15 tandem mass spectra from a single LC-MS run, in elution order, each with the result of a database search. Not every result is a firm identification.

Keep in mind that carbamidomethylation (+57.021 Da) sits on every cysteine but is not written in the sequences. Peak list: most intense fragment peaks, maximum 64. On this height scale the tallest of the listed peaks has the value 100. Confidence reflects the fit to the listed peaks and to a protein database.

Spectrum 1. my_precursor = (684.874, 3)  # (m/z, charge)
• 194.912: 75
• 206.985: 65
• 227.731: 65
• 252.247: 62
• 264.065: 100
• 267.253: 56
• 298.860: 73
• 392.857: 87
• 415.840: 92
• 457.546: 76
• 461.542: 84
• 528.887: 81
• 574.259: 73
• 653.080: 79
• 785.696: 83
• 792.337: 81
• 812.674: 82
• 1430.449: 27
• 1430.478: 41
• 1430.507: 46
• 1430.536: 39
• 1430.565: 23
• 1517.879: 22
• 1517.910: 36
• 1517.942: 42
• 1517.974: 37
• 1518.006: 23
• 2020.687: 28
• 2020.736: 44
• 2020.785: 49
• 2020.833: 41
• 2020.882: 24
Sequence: unidentified

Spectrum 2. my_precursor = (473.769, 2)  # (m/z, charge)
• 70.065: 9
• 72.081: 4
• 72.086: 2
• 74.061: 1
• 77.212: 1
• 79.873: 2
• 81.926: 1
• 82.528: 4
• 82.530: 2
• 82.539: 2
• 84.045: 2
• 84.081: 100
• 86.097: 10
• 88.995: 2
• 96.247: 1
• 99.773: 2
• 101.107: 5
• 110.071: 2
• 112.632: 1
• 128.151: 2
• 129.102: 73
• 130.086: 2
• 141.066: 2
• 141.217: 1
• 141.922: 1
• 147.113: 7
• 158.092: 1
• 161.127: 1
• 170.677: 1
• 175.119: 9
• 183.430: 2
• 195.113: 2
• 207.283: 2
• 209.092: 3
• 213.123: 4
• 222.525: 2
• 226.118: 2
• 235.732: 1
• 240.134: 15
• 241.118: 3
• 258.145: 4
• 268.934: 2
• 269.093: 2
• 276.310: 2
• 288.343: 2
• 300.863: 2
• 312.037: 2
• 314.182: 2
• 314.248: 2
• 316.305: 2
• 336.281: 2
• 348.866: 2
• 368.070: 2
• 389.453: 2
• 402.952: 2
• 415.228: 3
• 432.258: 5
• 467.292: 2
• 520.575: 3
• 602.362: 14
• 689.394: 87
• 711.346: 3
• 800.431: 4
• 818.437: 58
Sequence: KESGLTGVR
Certainty: 95%
Formula: C39H71N13O14 | Bond coverage: 5 of 8 | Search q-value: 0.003
What each peak is:
| m/z | ion |
|---|---|
| 72.081 | immonium V |
| 74.061 | immonium T |
| 84.045 | immonium E-H2O |
| 84.081 | immonium K-NH3 |
| 86.097 | immonium L/I |
| 101.107 | a1 |
| 158.092 | y1-NH3 |
| 175.119 | y1 |
| 240.134 | b2-H2O |
| 241.118 | b2-NH3 |
| 258.145 | b2 |
| 314.182 | y3-NH3 |
| 415.228 | y4-NH3 |
| 432.258 | y4 |
| 602.362 | y6 |
| 689.394 | y7 |
| 800.431 | y8-H2O |
| 818.437 | y8 |

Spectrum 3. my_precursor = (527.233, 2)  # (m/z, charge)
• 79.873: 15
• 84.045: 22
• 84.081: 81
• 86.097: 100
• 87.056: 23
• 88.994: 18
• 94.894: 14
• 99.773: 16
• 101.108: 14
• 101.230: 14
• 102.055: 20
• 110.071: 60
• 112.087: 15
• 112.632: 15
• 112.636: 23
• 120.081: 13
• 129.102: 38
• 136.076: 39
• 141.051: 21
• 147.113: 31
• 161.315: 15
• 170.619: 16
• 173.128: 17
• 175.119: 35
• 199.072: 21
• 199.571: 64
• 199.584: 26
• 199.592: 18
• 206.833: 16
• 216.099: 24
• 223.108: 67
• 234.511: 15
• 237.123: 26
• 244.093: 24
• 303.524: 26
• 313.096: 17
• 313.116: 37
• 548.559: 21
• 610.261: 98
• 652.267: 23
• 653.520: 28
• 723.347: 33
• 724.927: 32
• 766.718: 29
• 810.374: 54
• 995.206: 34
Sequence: NESLSTSCR
Certainty: 70%
What each peak is:
| m/z | ion |
|---|---|
| 84.045 | immonium E-H2O |
| 86.097 | immonium L/I |
| 87.056 | a1 |
| 102.055 | immonium E |
| 112.087 | immonium R-NH3 |
| 175.119 | y1 |
| 216.099 | a2 |
| 244.093 | b2 |
| 313.116 | b3-H2O |
| 610.261 | y5 |
| 723.347 | y6 |
| 810.374 | y7 |

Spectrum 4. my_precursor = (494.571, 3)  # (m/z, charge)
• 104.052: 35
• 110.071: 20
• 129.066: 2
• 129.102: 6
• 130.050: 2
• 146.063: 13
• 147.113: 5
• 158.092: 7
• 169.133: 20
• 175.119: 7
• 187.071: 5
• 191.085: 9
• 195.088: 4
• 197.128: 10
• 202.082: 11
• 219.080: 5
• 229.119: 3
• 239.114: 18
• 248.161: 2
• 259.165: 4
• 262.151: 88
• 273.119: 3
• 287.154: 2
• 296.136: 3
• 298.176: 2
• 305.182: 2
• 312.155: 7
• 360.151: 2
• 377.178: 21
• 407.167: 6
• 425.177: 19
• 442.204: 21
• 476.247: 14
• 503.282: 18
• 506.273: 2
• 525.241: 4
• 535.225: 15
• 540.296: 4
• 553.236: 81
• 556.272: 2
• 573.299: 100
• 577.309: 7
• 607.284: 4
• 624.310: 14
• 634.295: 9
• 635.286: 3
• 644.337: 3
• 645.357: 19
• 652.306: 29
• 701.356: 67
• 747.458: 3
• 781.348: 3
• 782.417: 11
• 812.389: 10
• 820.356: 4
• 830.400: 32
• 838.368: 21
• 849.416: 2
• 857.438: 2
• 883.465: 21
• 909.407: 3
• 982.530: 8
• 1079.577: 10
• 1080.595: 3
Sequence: no confident match
A peptide near this m/z would explain some peaks: MSNAPVTHAAPTGTK, charge 3, m/z 494.92; its peaks: y1 147.113, b2 219.080, y2 248.161, y3 305.182, y5 503.282, y7 645.357, y8 782.417, y9 883.465, y10 982.530

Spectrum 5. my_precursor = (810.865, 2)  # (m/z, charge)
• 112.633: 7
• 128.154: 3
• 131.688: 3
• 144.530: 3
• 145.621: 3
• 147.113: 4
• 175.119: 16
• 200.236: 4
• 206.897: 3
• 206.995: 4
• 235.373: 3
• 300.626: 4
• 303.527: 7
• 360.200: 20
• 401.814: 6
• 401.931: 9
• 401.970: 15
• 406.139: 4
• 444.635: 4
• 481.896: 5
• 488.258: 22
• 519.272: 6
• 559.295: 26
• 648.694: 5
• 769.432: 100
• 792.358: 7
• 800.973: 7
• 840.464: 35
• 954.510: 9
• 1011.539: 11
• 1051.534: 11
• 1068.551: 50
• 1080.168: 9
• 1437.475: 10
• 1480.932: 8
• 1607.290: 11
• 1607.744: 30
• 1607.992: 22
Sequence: SGGGM(+15.99)M(+15.99)GGNAPLAQGQR
Certainty: 99%
Formula: C62H105N23O24S2 | Bond coverage: 10 of 16 | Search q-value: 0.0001
What each peak is:
| m/z | ion |
|---|---|
| 175.119 | y1 |
| 360.200 | y3 |
| 406.139 | b5 |
| 488.258 | y4 |
| 559.295 | y5 |
| 769.432 | y7 |
| 840.464 | y8 |
| 954.510 | y9 |
| 1011.539 | y10 |
| 1051.534 | y11-NH3 |
| 1068.551 | y11 |

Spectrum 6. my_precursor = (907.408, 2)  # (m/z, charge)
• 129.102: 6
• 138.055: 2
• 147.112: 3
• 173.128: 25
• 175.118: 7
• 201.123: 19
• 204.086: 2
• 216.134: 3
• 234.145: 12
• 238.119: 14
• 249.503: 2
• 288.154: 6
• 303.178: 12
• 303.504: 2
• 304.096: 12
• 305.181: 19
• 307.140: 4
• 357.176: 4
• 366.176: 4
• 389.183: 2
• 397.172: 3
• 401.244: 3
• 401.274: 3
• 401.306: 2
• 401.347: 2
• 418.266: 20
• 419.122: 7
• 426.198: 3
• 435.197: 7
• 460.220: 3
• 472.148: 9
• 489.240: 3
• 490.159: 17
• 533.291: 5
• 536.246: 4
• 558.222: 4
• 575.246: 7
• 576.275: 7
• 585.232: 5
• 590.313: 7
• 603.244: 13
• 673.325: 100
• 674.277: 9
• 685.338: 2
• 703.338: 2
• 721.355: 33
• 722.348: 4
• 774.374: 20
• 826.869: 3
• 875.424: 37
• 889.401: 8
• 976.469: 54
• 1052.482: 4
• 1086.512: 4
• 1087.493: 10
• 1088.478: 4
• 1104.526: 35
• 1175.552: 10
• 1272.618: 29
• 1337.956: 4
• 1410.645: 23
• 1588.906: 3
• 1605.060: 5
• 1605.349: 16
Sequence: not identified

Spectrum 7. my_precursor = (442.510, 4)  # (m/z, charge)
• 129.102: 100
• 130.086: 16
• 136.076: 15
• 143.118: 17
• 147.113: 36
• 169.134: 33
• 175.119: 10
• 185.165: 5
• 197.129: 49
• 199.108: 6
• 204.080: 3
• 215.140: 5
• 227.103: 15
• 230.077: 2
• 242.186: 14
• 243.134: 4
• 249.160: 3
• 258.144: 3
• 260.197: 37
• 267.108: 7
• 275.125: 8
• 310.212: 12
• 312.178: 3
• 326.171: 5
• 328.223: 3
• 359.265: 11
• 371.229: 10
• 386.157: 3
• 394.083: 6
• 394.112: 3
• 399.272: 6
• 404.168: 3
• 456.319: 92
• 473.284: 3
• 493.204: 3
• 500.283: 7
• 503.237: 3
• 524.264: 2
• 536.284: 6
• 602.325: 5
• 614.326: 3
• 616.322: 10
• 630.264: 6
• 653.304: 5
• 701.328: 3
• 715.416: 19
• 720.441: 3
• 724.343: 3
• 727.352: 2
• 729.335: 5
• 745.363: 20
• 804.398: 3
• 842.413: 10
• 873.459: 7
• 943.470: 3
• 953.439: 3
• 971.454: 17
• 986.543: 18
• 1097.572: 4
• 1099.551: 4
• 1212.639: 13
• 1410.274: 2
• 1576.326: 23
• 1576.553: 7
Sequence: IKEIVHHEPEVPVIK
Certainty: 99%
Formula: C82H135N21O22 | Bond coverage: 9 of 14 | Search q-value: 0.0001
What each peak is:
| m/z | ion |
|---|---|
| 129.102 | y1-H2O |
| 130.086 | y1-NH3 |
| 147.113 | y1 |
| 242.186 | b2 |
| 260.197 | y2 |
| 310.212 | int PVI |
| 326.171 | int PEV |
| 359.265 | y3 |
| 371.229 | b3 |
| 386.157 | int HHE-H2O |
| 404.168 | int HHE |
| 456.319 | y4 |
| 493.204 | int HEPE |
| 503.237 | int VHHE |
| 720.441 | b6 |
| 986.543 | b8 |
| 1212.639 | b10 |

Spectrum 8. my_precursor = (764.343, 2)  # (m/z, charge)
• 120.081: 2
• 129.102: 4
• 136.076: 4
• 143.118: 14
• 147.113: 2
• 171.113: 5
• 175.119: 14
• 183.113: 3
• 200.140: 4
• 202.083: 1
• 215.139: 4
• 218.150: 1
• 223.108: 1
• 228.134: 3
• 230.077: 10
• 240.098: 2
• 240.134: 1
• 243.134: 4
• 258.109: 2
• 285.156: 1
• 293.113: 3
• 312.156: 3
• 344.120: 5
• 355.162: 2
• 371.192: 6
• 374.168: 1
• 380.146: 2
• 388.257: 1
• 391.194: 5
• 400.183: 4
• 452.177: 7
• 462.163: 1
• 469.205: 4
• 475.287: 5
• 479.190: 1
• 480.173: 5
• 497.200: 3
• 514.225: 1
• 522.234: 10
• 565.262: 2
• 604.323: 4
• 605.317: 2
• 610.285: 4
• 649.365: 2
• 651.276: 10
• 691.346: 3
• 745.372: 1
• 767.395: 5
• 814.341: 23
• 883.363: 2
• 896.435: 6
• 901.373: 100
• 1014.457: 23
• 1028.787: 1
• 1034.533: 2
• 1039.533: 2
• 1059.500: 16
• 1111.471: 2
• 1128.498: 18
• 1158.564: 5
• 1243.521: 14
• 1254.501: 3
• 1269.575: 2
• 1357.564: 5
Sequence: GLNDNISYEMTDR
Certainty: 99%
Formula: C62H98N18O25S | Bond coverage: 10 of 12 | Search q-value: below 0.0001
What each peak is:
| m/z | ion |
|---|---|
| 136.076 | immonium Y |
| 143.118 | a2 |
| 171.113 | b2 |
| 175.119 | y1 |
| 200.140 | int LN-CO |
| 202.083 | int ND-CO |
| 228.134 | int LN |
| 230.077 | int ND |
| 285.156 | b3 |
| 293.113 | int YE |
| 344.120 | int NDN |
| 374.168 | y3-NH3 |
| 380.146 | int SYE |
| 391.194 | y3 |
| 400.183 | b4 |
| 497.200 | b5-NH3 |
| 514.225 | b5 |
| 522.234 | y4 |
| 610.285 | b6-NH3 |
| 651.276 | y5 |
| 814.341 | y6 |
| 883.363 | y7-H2O |
| 901.373 | y7 |
| 1014.457 | y8 |
| 1111.471 | y9-NH3 |
| 1128.498 | y9 |
| 1243.521 | y10 |
| 1357.564 | y11 |

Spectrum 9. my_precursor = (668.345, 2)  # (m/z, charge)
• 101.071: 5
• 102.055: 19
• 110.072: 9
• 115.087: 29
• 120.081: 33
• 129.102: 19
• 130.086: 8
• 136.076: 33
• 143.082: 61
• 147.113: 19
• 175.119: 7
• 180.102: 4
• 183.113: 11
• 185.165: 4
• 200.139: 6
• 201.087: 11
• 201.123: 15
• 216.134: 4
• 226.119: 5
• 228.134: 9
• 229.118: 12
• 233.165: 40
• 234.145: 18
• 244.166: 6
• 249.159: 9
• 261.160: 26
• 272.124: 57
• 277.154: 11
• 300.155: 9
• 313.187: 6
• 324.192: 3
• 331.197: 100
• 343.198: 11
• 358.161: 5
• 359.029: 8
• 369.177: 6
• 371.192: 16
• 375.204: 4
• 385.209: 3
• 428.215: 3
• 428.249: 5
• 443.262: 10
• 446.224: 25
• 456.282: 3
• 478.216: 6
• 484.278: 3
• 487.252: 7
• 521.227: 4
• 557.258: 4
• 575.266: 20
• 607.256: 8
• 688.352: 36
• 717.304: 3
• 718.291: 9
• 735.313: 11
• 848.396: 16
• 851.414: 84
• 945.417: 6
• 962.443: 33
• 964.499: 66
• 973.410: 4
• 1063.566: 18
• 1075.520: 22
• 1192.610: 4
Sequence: IFINIQEDESK
Certainty: 99%
Formula: C59H94N14O21 | Bond coverage: 8 of 10 | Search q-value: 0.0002
What each peak is:
| m/z | ion |
|---|---|
| 101.071 | immonium Q |
| 102.055 | immonium E |
| 120.081 | immonium F |
| 129.102 | y1-H2O |
| 130.086 | y1-NH3 |
| 147.113 | y1 |
| 216.134 | y2-H2O |
| 233.165 | a2 |
| 234.145 | y2 |
| 261.160 | b2 |
| 375.204 | int FIN |
| 478.216 | y4 |
| 607.256 | y5 |
| 717.304 | y6-H2O |
| 718.291 | y6-NH3 |
| 735.313 | y6 |
| 848.396 | y7 |
| 945.417 | y8-NH3 |
| 962.443 | y8 |
| 1075.520 | y9 |
Further peaks fit a co-eluting peptide: AAEVLYLEDPSK, charge 2, m/z 667.85; its peaks: b2 143.082, b3 272.124, y3 331.197, b4 371.192, y4 446.224, b5 484.278, y5 575.266, y6 688.352, y7 851.414, y8 964.499, y9 1063.566, y10 1192.610

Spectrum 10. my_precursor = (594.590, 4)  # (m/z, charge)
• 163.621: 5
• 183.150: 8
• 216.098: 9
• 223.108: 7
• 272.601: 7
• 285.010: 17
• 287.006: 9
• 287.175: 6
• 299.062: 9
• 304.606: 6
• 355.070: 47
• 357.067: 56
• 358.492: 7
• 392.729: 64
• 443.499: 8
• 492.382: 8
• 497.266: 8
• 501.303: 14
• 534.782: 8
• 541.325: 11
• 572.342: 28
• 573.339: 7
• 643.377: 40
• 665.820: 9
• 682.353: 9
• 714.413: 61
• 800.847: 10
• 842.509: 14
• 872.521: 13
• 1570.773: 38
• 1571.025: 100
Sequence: unidentified

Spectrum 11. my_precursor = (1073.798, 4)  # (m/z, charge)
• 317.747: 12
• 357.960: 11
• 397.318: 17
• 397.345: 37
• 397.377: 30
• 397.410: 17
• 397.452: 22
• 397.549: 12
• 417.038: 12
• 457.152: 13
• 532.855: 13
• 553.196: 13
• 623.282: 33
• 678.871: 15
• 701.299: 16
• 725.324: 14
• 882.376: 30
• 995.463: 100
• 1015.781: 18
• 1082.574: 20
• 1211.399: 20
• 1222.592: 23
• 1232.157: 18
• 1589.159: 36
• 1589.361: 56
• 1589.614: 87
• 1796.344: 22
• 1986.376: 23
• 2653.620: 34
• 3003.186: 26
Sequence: TSSVLTAGNRPINRPAPPLSDPEAEVDALTNLLMQSMETR
Certainty: 60%
What each peak is:
| m/z | ion |
|---|---|
| 623.282 | y5 |
| 882.376 | y7 |
| 995.463 | y8 |
| 1222.592 | y10 |

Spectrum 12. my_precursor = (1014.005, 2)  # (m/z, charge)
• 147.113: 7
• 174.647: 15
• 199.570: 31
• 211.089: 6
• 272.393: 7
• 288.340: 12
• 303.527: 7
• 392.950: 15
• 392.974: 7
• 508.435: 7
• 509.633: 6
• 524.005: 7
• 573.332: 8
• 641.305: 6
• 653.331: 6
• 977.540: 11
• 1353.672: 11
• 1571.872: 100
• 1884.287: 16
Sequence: no confident match

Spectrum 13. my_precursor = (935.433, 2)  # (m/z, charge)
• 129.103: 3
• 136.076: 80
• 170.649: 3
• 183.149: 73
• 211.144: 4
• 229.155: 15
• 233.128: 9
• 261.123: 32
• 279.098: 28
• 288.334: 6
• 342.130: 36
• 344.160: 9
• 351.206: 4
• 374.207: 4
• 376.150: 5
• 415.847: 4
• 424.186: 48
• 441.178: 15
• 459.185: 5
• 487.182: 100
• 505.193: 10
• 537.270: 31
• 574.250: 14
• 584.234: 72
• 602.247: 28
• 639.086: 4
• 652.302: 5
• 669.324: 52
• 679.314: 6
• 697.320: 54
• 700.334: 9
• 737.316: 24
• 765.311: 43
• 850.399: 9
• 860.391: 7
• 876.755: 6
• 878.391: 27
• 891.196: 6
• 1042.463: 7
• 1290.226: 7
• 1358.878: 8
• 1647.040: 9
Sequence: not identified

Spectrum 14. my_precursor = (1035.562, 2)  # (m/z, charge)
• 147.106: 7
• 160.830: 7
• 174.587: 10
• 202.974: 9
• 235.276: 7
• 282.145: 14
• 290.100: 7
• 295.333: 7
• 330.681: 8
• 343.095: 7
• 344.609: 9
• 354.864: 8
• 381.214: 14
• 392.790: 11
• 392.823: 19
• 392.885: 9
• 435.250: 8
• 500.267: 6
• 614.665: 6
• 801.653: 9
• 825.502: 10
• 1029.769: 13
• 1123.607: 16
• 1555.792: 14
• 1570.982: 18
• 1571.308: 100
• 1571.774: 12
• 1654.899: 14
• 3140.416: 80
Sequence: none found

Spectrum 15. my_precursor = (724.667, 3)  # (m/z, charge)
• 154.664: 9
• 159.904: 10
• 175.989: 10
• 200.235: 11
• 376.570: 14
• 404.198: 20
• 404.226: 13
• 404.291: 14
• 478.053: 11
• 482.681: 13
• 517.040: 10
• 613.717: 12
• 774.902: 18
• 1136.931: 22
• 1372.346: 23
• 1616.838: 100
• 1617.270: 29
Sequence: not identified

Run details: Organism(s): Schistosoma mansoni. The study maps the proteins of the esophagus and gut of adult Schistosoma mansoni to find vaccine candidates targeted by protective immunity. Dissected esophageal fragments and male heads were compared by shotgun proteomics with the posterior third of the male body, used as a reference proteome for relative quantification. Experimental condition: material: esophageal fragment; time: adult, 45 days after mouse infection. Protein cleavage by trypsin.